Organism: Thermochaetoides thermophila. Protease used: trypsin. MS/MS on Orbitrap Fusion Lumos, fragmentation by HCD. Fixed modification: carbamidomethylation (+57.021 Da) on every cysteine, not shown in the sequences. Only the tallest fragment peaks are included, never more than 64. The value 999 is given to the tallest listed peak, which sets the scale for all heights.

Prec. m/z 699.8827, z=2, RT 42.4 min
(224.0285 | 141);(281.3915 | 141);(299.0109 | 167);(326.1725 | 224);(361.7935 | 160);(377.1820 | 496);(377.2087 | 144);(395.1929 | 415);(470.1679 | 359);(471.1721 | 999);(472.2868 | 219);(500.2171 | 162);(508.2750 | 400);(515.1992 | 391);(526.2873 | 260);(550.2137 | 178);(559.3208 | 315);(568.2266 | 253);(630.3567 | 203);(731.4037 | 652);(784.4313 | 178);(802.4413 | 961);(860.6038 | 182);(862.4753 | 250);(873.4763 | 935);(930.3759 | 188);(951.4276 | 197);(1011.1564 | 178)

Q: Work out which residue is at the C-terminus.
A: R, arginine.

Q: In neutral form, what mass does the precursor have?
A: It is 1397.751 Da, since (m/z − 1.00728) × 2 gives that value.

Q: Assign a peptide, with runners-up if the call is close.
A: [-17.0265]-QITSLAATASPTVR (prob. 0.99)

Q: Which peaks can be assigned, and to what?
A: 326.1725 is b3; 395.1929 is b4-H2O; 472.2868 is y4; 508.2750 is b5-H2O; 526.2873 is b5; 559.3208 is y5; 630.3567 is y6; 731.4037 is y7; 784.4313 is y8-H2O; 802.4413 is y8; 873.4763 is y9

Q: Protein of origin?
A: Putative mitochondrial outer membrane beta-barrel protein (CTHT_0046540, G0S9N6, Chaetomium thermophilum), residues 247 to 260.